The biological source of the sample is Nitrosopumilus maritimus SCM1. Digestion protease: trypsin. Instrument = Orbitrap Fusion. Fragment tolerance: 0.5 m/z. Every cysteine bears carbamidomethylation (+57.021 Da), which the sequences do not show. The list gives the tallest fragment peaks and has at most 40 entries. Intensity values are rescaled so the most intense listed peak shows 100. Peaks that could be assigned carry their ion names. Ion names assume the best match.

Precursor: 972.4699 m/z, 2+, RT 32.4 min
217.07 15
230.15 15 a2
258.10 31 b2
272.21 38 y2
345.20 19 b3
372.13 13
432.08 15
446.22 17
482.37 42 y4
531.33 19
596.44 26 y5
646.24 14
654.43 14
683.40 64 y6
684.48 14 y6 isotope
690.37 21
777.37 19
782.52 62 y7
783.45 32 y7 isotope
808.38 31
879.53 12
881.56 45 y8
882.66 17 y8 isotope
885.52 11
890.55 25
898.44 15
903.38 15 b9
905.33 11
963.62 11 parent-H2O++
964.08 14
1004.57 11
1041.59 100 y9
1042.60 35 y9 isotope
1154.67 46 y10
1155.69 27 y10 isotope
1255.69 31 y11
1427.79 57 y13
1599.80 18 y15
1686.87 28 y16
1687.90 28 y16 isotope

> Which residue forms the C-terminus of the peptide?
Arginine, symbol R.

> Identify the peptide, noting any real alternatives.
1. AWSGDGDTLCVVSNPLPR - secure, 99%